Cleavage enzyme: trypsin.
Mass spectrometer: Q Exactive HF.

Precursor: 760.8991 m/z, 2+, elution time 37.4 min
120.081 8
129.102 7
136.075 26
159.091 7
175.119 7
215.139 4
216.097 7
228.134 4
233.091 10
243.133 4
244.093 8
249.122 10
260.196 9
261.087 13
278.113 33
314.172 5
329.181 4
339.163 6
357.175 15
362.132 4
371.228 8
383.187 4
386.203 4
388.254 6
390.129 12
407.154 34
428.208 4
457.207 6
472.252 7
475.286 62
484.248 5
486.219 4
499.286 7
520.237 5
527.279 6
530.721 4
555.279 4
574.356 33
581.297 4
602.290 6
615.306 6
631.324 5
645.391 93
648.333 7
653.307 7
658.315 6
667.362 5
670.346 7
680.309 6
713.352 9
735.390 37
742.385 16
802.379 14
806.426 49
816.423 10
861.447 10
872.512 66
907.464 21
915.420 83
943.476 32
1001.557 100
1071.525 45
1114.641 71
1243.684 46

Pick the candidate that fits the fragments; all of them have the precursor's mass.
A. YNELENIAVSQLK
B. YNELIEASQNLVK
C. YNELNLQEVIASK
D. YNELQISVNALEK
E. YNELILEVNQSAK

A
Matches (b and y ions) = 12 for A, 6 for B, 6 for C, 6 for D and 6 for E.

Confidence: 0.99
Fragment assignments:
m/z 129.102: y1-H2O+
m/z 136.075: imm. Y
m/z 215.139: int EL-CO
m/z 216.097: int SQ
m/z 228.134: int NI
m/z 243.133: int EL
m/z 244.093: int NE
m/z 260.196: y2+
m/z 261.087: b2-NH3+
m/z 278.113: b2+
m/z 329.181: int SQL
m/z 339.163: int NEL-H2O
m/z 357.175: int NEL
m/z 371.228: y3-NH3+
m/z 386.203: int AVSQ
m/z 388.254: y3+
m/z 390.129: b3-NH3+
m/z 407.154: b3+
m/z 475.286: y4+
m/z 486.219: int NELE
m/z 520.237: b4+
m/z 574.356: y5+
m/z 645.391: y6+
m/z 872.512: y8+
m/z 1001.557: y9+
m/z 1114.641: y10+
m/z 1243.684: y11+